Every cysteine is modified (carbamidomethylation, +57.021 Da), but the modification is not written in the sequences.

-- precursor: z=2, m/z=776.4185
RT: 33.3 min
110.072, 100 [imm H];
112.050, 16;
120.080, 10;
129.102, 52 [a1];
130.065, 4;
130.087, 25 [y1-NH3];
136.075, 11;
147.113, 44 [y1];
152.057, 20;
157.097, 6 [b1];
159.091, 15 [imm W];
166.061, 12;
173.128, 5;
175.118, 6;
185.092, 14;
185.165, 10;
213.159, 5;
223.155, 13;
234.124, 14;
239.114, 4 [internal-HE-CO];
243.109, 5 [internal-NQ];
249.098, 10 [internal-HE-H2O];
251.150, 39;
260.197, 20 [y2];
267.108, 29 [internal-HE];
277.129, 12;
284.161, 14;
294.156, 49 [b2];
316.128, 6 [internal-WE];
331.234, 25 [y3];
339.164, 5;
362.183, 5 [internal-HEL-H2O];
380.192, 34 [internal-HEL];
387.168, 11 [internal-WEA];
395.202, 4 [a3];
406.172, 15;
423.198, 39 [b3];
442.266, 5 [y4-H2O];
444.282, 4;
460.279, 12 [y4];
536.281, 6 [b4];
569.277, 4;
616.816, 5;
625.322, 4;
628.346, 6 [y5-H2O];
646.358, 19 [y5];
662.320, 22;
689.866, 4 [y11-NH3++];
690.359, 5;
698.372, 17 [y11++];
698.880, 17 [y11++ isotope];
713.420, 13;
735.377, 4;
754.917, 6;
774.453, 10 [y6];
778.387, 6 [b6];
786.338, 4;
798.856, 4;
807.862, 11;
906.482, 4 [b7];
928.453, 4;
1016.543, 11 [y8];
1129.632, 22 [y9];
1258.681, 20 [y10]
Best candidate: (+43.01)-LHELNQKWEALK, 99%
Mods: carbamylation on the N-terminus; Elemental formula: C70H110N20O20; Calculated monoisotopic mass: 1550.8205 Da; Precursor error: +1.2 ppm; Matched intensity: 67%; Backbone bonds with an ion: 10 of 11; Species: Homo sapiens; Residues whose order the peaks leave open: N5-Q6

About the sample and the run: Species of origin: Homo sapiens. Experimental condition: material: lung tissue; clinical group: lung squamous cell carcinoma tumor; method: label-free LC-MS/MS, Q Exactive, basic reversed-phase fractionation; fraction: bRPLC fraction 04. Proteins were subjected to digestion with trypsin. Fragmented using HCD.